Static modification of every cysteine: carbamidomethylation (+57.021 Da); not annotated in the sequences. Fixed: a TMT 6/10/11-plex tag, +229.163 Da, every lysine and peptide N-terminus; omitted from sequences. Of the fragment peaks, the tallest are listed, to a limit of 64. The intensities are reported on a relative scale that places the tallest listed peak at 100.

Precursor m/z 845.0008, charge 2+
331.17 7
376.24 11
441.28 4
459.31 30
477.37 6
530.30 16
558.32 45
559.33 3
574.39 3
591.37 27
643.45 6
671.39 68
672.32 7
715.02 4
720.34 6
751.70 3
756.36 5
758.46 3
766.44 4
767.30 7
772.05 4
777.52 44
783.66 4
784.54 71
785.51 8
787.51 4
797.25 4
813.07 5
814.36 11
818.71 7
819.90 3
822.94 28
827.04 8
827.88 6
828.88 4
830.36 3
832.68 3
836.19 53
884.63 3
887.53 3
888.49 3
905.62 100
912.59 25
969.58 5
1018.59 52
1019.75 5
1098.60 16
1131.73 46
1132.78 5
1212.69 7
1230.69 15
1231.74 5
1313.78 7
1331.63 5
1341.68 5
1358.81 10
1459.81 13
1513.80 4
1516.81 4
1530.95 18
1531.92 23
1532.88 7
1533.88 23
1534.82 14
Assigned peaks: {"y1 +K": 376.24, "y2 +T": 477.37, "y3 +N": 591.37, "y4 +E": 720.34, "y5 +G": 777.52, "y7 +GA": 905.62, "y8 +L": 1018.59, "y9 +L": 1131.73, "y10 +V": 1230.69, "y11 +Q": 1358.81, "b1 +T": 331.17, "b2 +Q": 459.31, "b3 +V": 558.32, "b4 +L": 671.39, "b5 +L": 784.54, "b7 +GA": 912.59, "b8 +G": 969.58, "b9 +E": 1098.60, "b11 +NT": 1313.78, "y3-17": 574.39, "y7-18": 887.53, "y7-17": 888.49, "y11-17": 1341.68, "b2-18": 441.28, "b5-18": 766.44, "a3": 530.30, "a4": 643.45, "a7": 884.63, "prec-18^2+": 836.19, "b3 isotope": 559.33, "b4 isotope": 672.32, "b5 isotope": 785.51, "y8 isotope": 1019.75, "y9 isotope": 1132.78, "y10 isotope": 1231.74}
Sequence: TQVLLGAGENTK - 99%
Modifications: only the fixed ones
Elemental formula: C68[13C]8H131N17[15N]2O23
Calculated monoisotopic mass: 1687.9874 Da
Explained intensity: 75%
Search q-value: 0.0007
Protein: Plasma protease C1 inhibitor (SERPING1, P05155)
Taxon: Homo sapiens
Order not fixed by the main ion series: G6-A7

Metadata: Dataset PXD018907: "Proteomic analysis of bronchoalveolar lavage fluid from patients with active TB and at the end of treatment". The specimen is from Homo sapiens. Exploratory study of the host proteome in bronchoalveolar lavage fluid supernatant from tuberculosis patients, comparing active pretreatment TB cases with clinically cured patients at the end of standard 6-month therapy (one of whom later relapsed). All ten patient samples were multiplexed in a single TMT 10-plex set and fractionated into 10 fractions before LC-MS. Proteolysis: trypsin. Instrument: Orbitrap Fusion Lumos (fragmentation by CID). Fragments were measured at unit resolution, so match them within 0.5 m/z.